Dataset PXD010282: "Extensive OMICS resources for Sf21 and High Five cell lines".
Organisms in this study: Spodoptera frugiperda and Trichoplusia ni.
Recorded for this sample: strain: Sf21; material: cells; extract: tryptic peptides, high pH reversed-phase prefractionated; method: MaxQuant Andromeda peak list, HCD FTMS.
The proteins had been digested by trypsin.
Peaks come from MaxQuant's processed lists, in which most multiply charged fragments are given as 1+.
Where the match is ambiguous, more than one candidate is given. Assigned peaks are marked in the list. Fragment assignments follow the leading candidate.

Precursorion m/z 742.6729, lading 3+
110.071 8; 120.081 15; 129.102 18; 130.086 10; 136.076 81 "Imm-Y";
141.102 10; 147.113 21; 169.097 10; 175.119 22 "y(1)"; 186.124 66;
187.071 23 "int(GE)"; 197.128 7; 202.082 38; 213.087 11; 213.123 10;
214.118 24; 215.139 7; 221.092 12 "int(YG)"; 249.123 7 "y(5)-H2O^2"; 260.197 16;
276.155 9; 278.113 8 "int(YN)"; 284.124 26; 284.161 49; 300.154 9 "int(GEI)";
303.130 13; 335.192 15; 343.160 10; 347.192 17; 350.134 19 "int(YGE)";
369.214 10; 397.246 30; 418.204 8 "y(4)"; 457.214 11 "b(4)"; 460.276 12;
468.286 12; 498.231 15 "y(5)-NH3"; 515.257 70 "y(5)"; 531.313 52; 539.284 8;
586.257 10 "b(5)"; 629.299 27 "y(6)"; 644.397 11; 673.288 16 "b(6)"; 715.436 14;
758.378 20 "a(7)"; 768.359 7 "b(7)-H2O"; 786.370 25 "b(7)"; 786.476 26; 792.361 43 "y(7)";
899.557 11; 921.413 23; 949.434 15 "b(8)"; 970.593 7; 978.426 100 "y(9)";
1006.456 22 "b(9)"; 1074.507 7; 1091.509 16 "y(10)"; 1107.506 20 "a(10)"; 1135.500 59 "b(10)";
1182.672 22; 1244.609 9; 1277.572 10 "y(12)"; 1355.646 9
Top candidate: GRQDESIYGEIGEYNPGGER (confident, 99%)
Calculated monoisotopic mass: 2224.9985 Da | Precursor error: -0.7 ppm | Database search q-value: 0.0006 | Observed mass: 2224.997 Da | Order not fixed by the main ion series: G1-D4, G12-E13, G17-E19